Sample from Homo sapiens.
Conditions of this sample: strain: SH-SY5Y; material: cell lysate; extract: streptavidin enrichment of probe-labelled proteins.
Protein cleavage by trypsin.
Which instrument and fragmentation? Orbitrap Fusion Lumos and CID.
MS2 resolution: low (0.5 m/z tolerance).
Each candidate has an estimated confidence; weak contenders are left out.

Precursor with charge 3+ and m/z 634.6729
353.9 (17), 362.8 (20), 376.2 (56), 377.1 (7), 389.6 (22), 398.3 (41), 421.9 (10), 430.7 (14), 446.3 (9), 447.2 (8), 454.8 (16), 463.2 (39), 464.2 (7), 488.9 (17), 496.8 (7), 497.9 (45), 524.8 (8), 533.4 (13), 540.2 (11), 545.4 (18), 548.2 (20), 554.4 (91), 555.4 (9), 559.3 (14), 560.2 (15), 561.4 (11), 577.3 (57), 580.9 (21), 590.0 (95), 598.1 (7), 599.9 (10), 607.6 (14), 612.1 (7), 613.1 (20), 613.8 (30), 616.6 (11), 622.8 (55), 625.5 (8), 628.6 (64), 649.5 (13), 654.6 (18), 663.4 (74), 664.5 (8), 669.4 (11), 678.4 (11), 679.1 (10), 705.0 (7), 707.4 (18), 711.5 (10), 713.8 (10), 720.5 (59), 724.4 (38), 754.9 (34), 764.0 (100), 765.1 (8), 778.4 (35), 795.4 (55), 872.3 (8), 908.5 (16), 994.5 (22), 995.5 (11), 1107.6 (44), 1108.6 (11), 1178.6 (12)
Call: DK[TMT6plex]FTDSAIAM[Oxidation]NSK[TMT6plex]
Estimated probability: 0.99
Modified residues: a TMT 6/10/11-plex tag on K2, oxidation on M10 and a TMT 6/10/11-plex tag on K13
Elemental formula: C76[13C]8H138N18[15N]2O27S
Bonds covered: 6 of 12
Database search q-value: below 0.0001
Protein: Ataxin-2-like protein (ATXN2L, Q8WWM7)
Measured neutral mass: 1900.997 Da
Interpreted peaks: [(764.0, "b12 2+"), (590.0, "b9 2+"), (554.4, "b8 2+"), (663.4, "b10 2+"), (628.6, "p-H2O 3+"), (720.5, "b11 2+"), (577.3, "y3"), (376.2, "y1"), (795.4, "y5"), (497.9, "b7 2+"), (1107.6, "b8"), (398.3, "y5 2+"), (463.2, "y2"), (724.4, "y4"), (778.4, "y5-NH3"), (754.9, "b12-H2O 2+"), (994.5, "b7"), (580.9, "b9-H2O 2+"), (362.8, "y4 2+"), (707.4, "y4-NH3"), (545.4, "b8-H2O 2+"), (488.9, "b7-H2O 2+"), (908.5, "y6"), (454.8, "y6 2+"), (560.2, "y3-NH3"), (559.3, "y3-H2O"), (1178.6, "b9"), (995.5, "b7 13C"), (1108.6, "b8 13C"), (711.5, "b11-H2O 2+"), (464.2, "y2 13C"), (377.1, "y1 13C")]